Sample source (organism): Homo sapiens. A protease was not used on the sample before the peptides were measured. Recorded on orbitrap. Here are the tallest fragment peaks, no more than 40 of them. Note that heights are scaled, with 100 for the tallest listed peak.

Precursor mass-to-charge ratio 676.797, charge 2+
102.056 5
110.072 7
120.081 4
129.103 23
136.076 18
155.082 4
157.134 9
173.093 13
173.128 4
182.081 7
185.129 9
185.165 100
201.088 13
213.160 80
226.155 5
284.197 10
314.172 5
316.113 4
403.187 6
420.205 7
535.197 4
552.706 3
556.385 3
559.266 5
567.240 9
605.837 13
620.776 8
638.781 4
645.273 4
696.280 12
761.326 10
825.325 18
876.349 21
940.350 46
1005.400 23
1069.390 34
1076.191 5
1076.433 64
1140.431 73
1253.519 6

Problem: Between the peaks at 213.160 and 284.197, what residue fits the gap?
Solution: A residue mass of 71.037, that of alanine (A), matches the observed gap of 71.037.

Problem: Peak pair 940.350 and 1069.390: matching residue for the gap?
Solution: The residue matching the gap of 129.040 is glutamate (E), residue mass 129.043.

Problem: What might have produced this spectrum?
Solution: VLAEDEEM(+15.99)NRM (99%)

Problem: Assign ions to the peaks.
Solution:
* 102.056 = imm. E
* 157.134 = int. LA-CO
* 173.093 = int. AE-CO
* 185.129 = int. LA
* 185.165 = a2
* 201.088 = int. AE
* 213.160 = b2
* 284.197 = b3
* 314.172 = int. LAE
* 316.113 = int. AED
* 420.205 = y3
* 535.197 = y8++
* 567.240 = y4
* 696.280 = y5
* 761.326 = y6-CH4SO
* 825.325 = y6
* 876.349 = y7-CH4SO
* 940.350 = y7
* 1005.400 = y8-CH4SO
* 1069.390 = y8
* 1076.433 = y9-CH4SO
* 1140.431 = y9
* 1253.519 = y10

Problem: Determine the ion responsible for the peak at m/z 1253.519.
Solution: m/z 1253.519 is due to y10, that is, the last 10 residues (LAEDEEMNRM), charge 1+.

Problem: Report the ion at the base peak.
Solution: Assignment for m/z 185.165: a2, i.e. the first 2 residues (VL), charge 1+, minus CO.